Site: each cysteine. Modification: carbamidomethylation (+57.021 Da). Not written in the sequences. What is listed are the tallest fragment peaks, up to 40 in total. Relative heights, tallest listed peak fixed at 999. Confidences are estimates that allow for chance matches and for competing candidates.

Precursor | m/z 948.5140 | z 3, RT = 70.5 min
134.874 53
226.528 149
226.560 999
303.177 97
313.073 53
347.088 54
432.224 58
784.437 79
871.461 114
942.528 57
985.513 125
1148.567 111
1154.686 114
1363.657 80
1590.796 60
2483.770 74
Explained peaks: 303.177 (y3), 432.224 (y4), 784.437 (y8), 871.461 (y9), 985.513 (y10), 1148.567 (y11), 1363.657 (y13), 1590.796 (y15), 942.528 (b9), 1154.686 (b11)
Proposed sequence: KVIVQESGTLVVNISQYNSGPVVEGAR [fairly confident, 90%]
Modified residues: none
Precursor mass error: +0.5 ppm
Intensity explained: 39%
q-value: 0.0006
Precursor neutral mass: 2842.520 Da
Cleavage: one end was not made by the enzyme
Order not fixed by the main ion series: K1-T9, L10-V11, N13-I14, S15-Q16, G20-V23, G25-R27

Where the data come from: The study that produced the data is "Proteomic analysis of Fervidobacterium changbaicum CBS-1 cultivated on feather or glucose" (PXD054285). Taxon: Fervidobacterium changbaicum. Sample details: strain: CBS-1; genome: CP026721. Protease used: trypsin. Instrument: Orbitrap Exploris 480.